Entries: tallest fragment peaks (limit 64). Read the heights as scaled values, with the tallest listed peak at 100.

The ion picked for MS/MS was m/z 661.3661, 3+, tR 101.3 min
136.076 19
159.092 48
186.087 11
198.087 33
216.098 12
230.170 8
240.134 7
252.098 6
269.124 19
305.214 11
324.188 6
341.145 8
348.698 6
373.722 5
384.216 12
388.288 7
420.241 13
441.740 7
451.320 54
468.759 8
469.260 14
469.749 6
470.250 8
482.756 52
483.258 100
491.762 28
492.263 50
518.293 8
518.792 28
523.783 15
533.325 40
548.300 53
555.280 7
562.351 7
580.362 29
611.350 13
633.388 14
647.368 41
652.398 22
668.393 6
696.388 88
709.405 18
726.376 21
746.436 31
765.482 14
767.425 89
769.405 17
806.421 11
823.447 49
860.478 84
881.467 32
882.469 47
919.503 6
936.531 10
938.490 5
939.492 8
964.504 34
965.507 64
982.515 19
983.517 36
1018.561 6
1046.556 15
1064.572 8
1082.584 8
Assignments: 451.32 is y1, 580.36 is y2, 709.41 is y3, 823.45 is y4, 936.53 is y5, 548.30 is b2, 647.37 is b3, 746.44 is b4, 860.48 is b5, 1046.56 is b6, 562.35 is y2-H2O, 806.42 is y4-NH3, 919.50 is y5-NH3, 1018.56 is a6, 159.09 is Imm-W, 305.21 is whole tag
Rank 1: [+304.2071]-QDVVNWLNEEK[+304.2071]
Confidence: confident
Close rivals: n/a
Chemical formula: C76[13C]14H142N18[15N]4O27
Calculated monoisotopic mass: 1981.0766 Da
Precursor mass error: -0.1 ppm
Explained intensity: 30%
Backbone bonds with an ion: 9 of 10
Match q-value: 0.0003
Source protein: Serine/threonine-protein phosphatase 6 regulatory subunit 1 (PPP6R1, Q9UPN7)
Protein positions: 180-190
Precursor neutral mass: 1981.076 Da
Stretches of unproven order: Q1-D2

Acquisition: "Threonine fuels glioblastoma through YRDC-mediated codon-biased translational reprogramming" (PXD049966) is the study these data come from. Organism(s): Homo sapiens. Sample conditions: strain: GSC456; material: glioblastoma stem cells; health: glioblastoma; fraction: 04. For digestion, trypsin was used. Acquisition: HCD on Orbitrap Fusion Lumos.